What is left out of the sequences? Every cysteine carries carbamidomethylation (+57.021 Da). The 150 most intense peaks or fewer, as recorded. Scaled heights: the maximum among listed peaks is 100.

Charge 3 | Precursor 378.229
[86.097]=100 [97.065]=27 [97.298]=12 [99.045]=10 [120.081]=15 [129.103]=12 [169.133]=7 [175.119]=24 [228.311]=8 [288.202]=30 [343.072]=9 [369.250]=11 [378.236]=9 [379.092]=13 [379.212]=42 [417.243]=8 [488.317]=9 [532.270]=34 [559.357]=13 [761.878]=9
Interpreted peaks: imm. L/I at 86.097 | imm. F at 120.081 | y1 at 175.119 | y2 at 288.202 | y3 at 417.243 | b4 at 488.317 | y4 at 532.270
Sequence: FKLVIDELR, probability 0.99
Modifications: none
Chemical formula: C53H89N13O14
From protein: Response regulator PleD (pleD, B8GZM2)
Observed mass: 1131.665 Da

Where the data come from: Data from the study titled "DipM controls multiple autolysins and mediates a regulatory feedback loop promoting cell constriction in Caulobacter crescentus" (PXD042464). This sample is of Caulobacter vibrioides origin. Formaldehyde-crosslinked cells grown in M2G with xylose were lysed (French press, Triton X-100), anti-FLAG magnetic bead pull-down, on-bead trypsin digestion, C18 cleanup, LC-MS/MS on Q Exactive Plus. Experimental condition: strain: NA1000 derivative; material: cells; extract: anti-FLAG co-immunoprecipitation after formaldehyde crosslinking. Protein cleavage by trypsin. Which instrument and fragmentation? Q Exactive Plus and HCD.